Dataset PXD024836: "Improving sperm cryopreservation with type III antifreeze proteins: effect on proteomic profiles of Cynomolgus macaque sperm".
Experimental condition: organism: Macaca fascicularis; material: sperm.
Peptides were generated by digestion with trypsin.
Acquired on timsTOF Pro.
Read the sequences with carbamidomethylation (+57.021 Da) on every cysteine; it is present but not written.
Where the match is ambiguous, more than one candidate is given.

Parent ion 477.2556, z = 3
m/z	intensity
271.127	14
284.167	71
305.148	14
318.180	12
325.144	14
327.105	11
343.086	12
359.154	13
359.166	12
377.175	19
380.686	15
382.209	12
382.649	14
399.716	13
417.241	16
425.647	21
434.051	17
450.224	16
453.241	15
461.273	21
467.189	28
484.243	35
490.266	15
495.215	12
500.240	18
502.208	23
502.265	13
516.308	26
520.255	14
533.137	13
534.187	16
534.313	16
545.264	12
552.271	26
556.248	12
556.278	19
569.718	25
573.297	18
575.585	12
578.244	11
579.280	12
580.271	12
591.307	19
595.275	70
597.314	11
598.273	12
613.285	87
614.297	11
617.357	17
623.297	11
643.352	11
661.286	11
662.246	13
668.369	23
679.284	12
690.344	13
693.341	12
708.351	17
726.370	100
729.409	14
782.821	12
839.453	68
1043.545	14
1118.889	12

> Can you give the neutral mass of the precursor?
The expression (m/z − 1.00728) × 3 evaluates to 1428.745 Da.

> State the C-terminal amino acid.
K (lysine).

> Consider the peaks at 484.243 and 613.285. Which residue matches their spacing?
Gap: 129.042 | Match: glutamate (E) | Residue mass: 129.043

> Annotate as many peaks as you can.
284.167 → y2
484.243 → y4
613.285 → y5
726.370 → y6
839.453 → y7
1043.545 → y9
591.307 → b6
595.275 → y5-H2O
708.351 → y6-H2O
573.297 → b6-H2O
318.180 → int GFI
377.175 → int TAGF

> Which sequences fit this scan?
ITTAGFIIEAEHK
Probability correct: 99%

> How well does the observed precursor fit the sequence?
The m/z calculates to 477.2610, so the error is -11.4 ppm.